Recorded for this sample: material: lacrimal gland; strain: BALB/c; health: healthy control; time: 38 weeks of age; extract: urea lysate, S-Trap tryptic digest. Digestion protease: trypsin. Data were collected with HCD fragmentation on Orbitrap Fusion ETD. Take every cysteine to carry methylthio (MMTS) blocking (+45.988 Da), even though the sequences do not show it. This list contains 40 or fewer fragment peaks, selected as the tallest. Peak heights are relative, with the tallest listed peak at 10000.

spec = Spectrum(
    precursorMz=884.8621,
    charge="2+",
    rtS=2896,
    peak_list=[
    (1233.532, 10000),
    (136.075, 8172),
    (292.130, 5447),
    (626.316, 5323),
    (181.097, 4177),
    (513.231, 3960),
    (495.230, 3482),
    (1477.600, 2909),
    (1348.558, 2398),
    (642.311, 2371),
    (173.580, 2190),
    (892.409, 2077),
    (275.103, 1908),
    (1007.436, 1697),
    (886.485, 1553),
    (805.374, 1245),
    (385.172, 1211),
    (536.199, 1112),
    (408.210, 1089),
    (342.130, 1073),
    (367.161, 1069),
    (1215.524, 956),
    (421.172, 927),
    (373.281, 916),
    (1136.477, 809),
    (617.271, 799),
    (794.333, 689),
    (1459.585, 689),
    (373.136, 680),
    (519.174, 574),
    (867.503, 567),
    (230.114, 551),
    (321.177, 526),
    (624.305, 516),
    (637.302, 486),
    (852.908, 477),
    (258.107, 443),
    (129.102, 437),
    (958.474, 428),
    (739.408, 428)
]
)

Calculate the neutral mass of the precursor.
Computed: 1767.710 Da. Method: (m/z − 1.00728) × 2.

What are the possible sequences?
- YQEDPEDSYFSSSSK | 99%

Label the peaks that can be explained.
* 1233.532 = y11
* 136.075 = immonium Y
* 292.130 = b2
* 1477.600 = y13
* 1348.558 = y12
* 642.311 = y6
* 892.409 = y8
* 275.103 = b2-NH3
* 1007.436 = y9
* 805.374 = y7
* 536.199 = b4
* 408.210 = y4
* 342.130 = internal EDP
* 1215.524 = y11-H2O
* 421.172 = b3
* 1136.477 = y10
* 617.271 = y11++
* 794.333 = y14-H2O++
* 1459.585 = y13-H2O
* 373.136 = internal QED
* 519.174 = b4-NH3
* 230.114 = internal QE-CO
* 321.177 = y3
* 624.305 = y6-H2O
* 258.107 = internal QE
* 129.102 = y1-H2O

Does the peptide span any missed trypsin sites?
The peptide contains none.

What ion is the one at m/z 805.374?
It is y7 at m/z 805.374: the last 7 residues (YFSSSSK), charge 1+.

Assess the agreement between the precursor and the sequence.
The error is -0.9 ppm, given a calculated m/z of 884.8629.

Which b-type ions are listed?
b2, b3 and b4.